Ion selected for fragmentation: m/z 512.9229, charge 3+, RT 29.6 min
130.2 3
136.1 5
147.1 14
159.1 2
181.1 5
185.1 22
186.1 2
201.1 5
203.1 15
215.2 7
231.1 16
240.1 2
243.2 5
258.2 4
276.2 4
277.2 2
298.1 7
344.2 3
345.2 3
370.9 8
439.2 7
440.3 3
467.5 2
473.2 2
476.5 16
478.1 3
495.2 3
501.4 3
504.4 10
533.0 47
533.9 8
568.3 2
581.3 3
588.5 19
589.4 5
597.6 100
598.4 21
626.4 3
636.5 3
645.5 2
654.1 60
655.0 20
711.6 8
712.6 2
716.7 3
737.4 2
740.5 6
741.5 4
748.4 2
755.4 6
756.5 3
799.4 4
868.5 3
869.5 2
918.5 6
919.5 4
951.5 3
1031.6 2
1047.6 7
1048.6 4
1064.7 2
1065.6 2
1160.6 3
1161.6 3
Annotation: y1 +K = 147.1 | y2 +E = 276.2 | y3 +Y = 439.2 | y8 = 1064.7 | y8(2+) = 533.0 | y9(2+) +E = 597.6 | y10(2+) +I = 654.1 | y11(2+) +D = 711.6 | b2 +DD = 231.1 | b3 +I = 344.2 | b4 +E = 473.2 | y2-H2O = 258.2 | y9-H2O(2+) = 588.5 | a2 = 203.1 | y7(2+) or b8-H2O(2+) = 476.5 | immonium Y = 136.1 | y3 M+1 = 440.3
Matches:
* DDIEINRLEYEK | 0.99
PTMs: none
Chemical formula: C66H105N17O25
Mass error: +0.1 ppm
Backbone bonds with an ion: 7 of 11

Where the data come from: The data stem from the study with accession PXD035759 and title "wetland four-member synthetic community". Conditions of this sample: organism: Ruminiclostridium cellulolyticum + Desulfovibrio vulgaris + Methanospirillum hungatei + Methanosaeta concilii; strain: H10 + Hildenborough + JF-1 + GP6; material: cells (quad-culture cell pellet); medium: modified VM medium with 10 g/L cellulose. Cleaved with trypsin. Spectra were acquired by HCD fragmentation; the instrument was LTQ Orbitrap Elite. Fragments were measured at unit resolution, so match them within 0.5 m/z.